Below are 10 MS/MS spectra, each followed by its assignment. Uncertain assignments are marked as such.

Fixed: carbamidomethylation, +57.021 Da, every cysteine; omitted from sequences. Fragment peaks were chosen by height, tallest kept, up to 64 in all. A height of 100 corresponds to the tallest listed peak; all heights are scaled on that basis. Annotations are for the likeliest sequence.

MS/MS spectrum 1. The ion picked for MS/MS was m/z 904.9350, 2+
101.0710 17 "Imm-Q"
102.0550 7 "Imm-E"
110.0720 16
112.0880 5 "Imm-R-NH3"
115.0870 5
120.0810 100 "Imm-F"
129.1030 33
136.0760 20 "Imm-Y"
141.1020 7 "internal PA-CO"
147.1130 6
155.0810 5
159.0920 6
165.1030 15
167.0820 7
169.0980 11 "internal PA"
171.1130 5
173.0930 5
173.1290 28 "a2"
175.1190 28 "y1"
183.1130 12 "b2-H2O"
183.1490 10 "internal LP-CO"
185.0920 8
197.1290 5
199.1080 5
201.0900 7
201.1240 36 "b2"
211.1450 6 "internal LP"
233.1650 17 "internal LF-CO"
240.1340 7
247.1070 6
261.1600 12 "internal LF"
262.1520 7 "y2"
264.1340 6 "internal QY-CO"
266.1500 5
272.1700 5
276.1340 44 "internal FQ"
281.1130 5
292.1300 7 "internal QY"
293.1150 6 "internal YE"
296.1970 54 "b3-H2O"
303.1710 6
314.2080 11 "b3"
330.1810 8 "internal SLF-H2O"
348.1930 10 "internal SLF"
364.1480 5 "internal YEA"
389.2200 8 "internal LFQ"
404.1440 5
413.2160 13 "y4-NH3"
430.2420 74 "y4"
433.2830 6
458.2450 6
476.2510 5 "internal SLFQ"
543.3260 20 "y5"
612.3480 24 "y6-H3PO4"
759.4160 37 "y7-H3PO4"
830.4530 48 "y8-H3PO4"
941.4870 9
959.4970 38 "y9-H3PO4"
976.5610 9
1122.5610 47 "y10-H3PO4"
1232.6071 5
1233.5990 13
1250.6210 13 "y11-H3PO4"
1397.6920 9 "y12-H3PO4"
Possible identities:
1) ISLFQYEAFS[Phospho]LPASR | very strong

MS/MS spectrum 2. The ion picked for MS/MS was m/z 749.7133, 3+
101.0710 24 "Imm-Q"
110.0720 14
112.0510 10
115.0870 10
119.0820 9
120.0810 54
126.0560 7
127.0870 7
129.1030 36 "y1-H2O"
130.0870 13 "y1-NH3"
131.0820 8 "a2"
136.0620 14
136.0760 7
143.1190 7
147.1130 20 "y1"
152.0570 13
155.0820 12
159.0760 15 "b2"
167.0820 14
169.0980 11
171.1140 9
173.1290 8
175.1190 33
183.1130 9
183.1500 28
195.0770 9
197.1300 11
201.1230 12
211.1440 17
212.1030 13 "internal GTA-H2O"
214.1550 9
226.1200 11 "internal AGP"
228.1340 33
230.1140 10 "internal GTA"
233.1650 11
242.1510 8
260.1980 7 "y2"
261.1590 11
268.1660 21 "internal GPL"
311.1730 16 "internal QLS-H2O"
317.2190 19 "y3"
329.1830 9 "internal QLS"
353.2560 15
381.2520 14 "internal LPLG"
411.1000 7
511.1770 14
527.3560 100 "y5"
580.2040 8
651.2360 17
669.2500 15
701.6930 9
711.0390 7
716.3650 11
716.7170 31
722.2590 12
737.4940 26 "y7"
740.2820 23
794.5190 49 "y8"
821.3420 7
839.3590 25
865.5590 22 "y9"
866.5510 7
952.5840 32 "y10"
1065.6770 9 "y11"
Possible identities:
1) ASS[Phospho]DGEGTAVVQLSAGPLPLGLK | weak
2) ASSDGEGT[Phospho]AVVQLSAGPLPLGLK | weak
3) AS[Phospho]SDGEGTAVVQLSAGPLPLGLK | very weak
The site of the modification is ambiguous.

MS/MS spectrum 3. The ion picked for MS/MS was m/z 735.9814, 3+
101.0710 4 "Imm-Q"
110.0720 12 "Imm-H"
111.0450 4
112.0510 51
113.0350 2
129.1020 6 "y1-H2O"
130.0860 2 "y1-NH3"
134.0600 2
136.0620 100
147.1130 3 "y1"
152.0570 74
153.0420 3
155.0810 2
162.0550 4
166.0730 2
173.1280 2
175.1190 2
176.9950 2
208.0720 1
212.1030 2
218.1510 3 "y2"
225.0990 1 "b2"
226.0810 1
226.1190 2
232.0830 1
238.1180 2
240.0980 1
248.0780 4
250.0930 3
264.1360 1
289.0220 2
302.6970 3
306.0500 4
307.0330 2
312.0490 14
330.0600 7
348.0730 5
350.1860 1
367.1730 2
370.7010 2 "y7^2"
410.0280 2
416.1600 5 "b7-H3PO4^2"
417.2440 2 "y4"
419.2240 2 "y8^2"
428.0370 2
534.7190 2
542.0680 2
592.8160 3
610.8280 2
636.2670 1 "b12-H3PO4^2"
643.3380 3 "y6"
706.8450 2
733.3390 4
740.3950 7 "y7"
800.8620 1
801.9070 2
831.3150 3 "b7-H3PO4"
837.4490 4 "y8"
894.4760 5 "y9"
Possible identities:
1) HSERS[Phospho]AT[Phospho]PGTQGPPPEAQAK | moderate
2) HS[Phospho]ERSAT[Phospho]PGTQGPPPEAQAK | very weak
The site of the modification is ambiguous.

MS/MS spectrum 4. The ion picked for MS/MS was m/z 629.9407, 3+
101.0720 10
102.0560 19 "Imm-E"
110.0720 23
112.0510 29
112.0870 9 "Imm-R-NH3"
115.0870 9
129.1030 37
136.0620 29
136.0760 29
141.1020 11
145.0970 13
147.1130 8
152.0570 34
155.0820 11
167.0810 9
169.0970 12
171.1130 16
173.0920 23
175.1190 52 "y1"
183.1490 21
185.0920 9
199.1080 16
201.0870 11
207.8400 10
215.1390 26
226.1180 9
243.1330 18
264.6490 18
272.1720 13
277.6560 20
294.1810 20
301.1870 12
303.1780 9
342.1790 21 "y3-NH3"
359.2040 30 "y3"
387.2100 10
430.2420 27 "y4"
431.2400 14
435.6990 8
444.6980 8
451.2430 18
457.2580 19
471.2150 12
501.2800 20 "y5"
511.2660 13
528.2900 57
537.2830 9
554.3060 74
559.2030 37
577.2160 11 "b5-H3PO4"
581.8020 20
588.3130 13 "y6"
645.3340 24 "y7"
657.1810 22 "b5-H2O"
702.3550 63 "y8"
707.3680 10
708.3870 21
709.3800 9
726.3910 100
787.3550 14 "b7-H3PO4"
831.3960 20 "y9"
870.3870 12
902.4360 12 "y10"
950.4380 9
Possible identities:
1) S[Phospho]RS[Phospho]PSPLTAEGGSAAPSR | weak
2) SRS[Phospho]PS[Phospho]PLTAEGGSAAPSR | weak
3) S[Phospho]RSPS[Phospho]PLTAEGGSAAPSR | very weak
The site of the modification is ambiguous.

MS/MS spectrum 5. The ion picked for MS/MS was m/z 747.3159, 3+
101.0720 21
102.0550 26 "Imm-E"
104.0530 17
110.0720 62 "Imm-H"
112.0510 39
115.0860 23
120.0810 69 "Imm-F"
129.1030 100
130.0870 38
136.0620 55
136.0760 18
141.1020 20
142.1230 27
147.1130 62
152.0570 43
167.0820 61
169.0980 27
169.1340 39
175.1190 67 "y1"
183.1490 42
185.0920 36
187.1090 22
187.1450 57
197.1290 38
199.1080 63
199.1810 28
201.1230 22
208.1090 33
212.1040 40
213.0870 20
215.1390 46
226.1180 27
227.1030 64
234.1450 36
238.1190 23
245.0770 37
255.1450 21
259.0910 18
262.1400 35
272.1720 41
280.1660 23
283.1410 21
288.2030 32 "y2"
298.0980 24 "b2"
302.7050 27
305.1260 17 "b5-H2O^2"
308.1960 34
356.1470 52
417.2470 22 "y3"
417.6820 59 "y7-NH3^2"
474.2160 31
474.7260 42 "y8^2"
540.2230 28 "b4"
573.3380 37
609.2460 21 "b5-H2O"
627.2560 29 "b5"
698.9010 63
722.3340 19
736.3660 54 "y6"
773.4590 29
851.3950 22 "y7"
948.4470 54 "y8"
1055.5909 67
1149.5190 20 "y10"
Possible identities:
1) HCELSSS[Phospho]PISNPDGFDELR | moderate
2) HCELSS[Phospho]SPISNPDGFDELR | very weak
The site of the modification is ambiguous.

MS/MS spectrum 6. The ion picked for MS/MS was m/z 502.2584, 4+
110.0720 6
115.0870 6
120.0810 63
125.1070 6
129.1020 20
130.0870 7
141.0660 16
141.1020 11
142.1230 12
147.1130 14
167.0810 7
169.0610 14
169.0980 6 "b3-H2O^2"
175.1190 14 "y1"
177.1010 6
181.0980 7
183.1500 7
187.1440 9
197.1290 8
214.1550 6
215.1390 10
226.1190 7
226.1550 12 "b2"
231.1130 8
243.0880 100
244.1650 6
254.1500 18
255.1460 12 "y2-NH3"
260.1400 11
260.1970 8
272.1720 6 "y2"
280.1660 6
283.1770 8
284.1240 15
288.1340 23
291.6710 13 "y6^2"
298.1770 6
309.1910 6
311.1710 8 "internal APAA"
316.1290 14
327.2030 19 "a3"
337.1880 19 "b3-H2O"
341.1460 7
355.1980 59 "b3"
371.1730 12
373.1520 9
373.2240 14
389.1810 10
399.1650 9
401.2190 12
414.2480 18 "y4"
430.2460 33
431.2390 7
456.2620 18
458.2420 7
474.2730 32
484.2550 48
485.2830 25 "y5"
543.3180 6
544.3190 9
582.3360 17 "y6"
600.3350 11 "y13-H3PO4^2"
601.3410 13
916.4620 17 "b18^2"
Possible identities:
1) KPEEPKAPT[Phospho]PTPAPAAAPR | weak
2) KPEEPKAPTPT[Phospho]PAPAAAPR | very weak
The site of the modification is ambiguous.

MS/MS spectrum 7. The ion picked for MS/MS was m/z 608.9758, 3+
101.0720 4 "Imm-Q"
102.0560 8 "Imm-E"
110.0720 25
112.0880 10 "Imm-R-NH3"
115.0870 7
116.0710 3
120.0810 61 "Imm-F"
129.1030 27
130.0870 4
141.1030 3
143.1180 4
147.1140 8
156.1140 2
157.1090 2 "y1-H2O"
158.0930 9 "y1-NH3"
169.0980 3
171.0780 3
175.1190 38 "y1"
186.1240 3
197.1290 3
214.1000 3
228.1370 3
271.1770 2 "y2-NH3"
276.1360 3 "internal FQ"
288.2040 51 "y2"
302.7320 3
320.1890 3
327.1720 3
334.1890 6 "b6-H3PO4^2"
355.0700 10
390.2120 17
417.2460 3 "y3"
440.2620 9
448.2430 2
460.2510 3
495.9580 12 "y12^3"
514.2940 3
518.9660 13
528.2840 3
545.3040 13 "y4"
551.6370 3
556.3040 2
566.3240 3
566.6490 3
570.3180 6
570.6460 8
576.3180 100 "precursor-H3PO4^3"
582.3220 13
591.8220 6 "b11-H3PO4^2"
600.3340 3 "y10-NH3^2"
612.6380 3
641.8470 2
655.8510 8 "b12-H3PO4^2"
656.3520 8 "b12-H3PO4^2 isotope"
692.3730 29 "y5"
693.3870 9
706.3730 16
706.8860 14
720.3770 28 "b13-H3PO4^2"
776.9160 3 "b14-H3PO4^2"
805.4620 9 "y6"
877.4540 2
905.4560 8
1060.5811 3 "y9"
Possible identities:
1) GDS[Phospho]IRRPSAIFQELR | strong
2) GDSIRRPS[Phospho]AIFQELR | very weak
The site of the modification is ambiguous.

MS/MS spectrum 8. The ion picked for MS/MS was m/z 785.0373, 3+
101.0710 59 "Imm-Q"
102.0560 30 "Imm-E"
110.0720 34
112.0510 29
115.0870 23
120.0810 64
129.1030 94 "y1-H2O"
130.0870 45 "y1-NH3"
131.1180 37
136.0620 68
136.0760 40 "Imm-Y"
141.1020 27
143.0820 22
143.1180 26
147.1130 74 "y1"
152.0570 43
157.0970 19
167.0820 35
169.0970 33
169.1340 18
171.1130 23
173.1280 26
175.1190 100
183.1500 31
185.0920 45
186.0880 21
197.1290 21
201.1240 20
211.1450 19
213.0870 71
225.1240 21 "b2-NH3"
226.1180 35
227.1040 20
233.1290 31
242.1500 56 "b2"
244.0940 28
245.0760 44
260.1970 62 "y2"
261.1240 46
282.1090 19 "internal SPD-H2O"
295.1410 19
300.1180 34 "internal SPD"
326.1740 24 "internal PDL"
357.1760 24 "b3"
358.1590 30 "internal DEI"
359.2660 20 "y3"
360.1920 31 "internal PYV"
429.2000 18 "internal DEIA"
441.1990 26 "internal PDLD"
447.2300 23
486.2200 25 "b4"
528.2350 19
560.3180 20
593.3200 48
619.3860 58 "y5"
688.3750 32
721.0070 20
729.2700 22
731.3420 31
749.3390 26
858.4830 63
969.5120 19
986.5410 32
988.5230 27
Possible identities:
1) LQDEIAANSPDLDS[Phospho]NAPYVLK | moderate
2) LQDEIAANS[Phospho]PDLDSNAPYVLK | very weak
The site of the modification is ambiguous.

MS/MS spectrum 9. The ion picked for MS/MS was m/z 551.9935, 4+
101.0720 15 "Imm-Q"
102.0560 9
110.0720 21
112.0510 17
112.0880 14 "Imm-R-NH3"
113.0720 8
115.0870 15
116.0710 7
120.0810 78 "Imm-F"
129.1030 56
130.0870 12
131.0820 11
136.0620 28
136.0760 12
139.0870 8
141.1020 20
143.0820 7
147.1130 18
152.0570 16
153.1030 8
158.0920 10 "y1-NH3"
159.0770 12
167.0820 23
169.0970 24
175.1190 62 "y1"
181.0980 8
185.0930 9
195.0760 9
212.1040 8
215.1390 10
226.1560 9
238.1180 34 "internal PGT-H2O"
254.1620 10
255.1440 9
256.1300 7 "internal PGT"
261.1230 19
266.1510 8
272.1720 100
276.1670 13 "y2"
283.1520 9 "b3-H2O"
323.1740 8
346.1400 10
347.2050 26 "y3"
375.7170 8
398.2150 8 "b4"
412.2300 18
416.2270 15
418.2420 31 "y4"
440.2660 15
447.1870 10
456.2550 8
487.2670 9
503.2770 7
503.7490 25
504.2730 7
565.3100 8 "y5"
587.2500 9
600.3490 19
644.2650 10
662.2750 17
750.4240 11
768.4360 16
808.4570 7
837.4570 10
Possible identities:
1) GRSPGTGPQT[Phospho]PKGDGS[Phospho]FAATR | very weak
2) GRS[Phospho]PGTGPQT[Phospho]PKGDGSFAATR | very weak
3) GRSPGT[Phospho]GPQT[Phospho]PKGDGSFAATR | very weak
The site of the modification is ambiguous.

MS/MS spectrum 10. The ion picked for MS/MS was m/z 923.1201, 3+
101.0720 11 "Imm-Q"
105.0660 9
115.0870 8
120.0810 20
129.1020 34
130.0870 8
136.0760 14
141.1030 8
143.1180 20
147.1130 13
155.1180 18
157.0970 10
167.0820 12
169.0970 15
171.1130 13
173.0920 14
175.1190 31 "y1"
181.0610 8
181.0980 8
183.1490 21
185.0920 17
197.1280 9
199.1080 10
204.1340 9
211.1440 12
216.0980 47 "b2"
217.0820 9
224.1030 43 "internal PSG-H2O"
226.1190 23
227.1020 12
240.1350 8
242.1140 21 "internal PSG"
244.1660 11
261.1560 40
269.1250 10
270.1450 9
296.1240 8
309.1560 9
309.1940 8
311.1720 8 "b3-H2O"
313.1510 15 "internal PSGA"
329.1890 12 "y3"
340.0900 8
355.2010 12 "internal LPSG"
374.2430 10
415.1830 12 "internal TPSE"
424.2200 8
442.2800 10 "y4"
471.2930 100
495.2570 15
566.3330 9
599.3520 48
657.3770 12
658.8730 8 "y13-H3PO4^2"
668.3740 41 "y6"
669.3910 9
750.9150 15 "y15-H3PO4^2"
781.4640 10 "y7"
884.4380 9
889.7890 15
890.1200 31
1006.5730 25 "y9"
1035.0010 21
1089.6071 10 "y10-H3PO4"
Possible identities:
1) SQIDTPSETPLPSGAVT[Phospho]PQLPELGPR | strong

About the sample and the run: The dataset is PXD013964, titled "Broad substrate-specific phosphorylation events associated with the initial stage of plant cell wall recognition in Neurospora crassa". Organism: Neurospora crassa. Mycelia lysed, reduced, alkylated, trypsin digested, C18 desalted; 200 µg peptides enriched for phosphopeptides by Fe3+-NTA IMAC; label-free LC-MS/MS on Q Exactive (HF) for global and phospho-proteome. The protease used was trypsin.